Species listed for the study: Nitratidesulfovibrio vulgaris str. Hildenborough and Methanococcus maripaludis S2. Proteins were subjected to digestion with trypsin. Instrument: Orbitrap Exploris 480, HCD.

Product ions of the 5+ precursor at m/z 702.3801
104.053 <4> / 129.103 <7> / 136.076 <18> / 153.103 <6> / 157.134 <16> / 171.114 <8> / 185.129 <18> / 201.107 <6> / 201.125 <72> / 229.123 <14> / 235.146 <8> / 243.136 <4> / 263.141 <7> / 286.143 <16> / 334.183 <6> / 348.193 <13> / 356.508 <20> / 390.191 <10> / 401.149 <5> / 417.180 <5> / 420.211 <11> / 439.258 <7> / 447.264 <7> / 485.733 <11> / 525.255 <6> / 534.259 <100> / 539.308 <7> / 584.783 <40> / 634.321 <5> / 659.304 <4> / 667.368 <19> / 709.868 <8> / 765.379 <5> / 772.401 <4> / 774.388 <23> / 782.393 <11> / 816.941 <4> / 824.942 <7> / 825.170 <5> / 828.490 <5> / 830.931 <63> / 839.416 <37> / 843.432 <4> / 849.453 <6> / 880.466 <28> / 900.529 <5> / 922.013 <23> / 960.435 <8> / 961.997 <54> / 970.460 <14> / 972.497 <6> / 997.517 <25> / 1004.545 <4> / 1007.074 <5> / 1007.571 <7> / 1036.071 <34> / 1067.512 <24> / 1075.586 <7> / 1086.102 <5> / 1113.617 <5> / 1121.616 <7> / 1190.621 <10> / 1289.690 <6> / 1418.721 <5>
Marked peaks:
534.259  y11(2+)
201.125  a2
584.783  y12(2+)
839.416  y9
1036.071  b19(2+)
1067.512  y11
922.013  b17(2+)
356.508  y11(3+)
667.368  y7
136.076  imm. Y
185.129  internal LA
157.134  internal LA-CO
286.143  b3
970.460  y10
229.123  b2
485.733  y10(2+)
420.211  y9(2+)
782.393  y8
390.191  y12(3+)
171.114  internal IG
539.308  y5
439.258  internal PLID
334.183  y7(2+)
401.149  internal PMGN[Deamidated]
417.180  b4
634.321  y13(2+)
772.401  b7
816.941  b15(2+)
243.136  internal LE
659.304  b6
843.432  b8
104.053  imm. M
Possible sequences:
1. DIGMLELAEKAGIKYPLIDVAVTPMGN[Deamidated]GAGHAVR (0.99)
Modified residues: deamidation on N27; Monoisotopic mass: 3506.8265 Da; Precursor mass error: +10.7 ppm; Matched intensity: 61%; Bond coverage: 17 of 33; Taxon: Methanococcus maripaludis; Order taken from the database: D1-I2, L5-E6, E9-Y15, P16-L17, I18-D19, V20-A21, G28-A29, G30-R34